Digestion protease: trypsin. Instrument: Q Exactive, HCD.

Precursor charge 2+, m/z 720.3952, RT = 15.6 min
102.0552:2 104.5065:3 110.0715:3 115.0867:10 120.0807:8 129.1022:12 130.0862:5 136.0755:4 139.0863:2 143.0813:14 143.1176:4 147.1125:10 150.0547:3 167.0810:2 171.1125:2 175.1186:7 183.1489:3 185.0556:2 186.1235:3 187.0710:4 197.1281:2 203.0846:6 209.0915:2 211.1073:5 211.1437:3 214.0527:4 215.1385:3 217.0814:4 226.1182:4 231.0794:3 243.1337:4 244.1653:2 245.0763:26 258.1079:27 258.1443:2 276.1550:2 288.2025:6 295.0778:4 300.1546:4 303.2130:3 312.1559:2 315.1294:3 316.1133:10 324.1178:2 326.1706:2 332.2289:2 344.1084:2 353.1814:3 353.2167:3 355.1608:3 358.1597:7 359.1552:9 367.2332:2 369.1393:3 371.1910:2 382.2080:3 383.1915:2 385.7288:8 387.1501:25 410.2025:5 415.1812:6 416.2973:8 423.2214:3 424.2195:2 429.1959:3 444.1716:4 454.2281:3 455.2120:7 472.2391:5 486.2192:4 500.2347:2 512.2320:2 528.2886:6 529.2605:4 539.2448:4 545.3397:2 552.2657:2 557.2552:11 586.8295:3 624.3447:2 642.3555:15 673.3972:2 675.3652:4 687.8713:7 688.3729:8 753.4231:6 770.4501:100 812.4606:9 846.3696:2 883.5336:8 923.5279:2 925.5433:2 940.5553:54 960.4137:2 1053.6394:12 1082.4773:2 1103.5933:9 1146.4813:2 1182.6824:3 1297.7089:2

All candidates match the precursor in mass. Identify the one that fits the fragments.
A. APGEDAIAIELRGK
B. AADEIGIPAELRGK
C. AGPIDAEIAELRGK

Which one? B, AADEIGIPAELRGK.

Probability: 0.99
Assignments:
mz,ion
102.0552,E immonium
115.0867,a2
129.1022,y1-H2O
130.0862,y1-NH3
143.0813,b2
143.1176,internal-IG-CO
147.1125,y1
171.1125,internal-IG
183.1489,internal-IP-CO
186.1235,y2-H2O
187.0710,internal-AD
211.1437,internal-IP
215.1385,internal-EI-CO
217.0814,internal-DE-CO
243.1337,internal-EI
245.0763,internal-DE
258.1079,b3
300.1546,internal-EIG
316.1133,internal-ADE
358.1597,internal-DEI
359.1552,a4
369.1393,b4-H2O
385.7288,y7^2
387.1501,b4
415.1812,internal-DEIG
429.1959,internal-ADEI
472.2391,a5
500.2347,b5
529.2605,a6
539.2448,b6-H2O
557.2552,b6
624.3447,internal-PAELRG
673.3972,y6
753.4231,y7-NH3
770.4501,y7
883.5336,y8
923.5279,y9-NH3
940.5553,y9
1053.6394,y10
1182.6824,y11
1297.7089,y12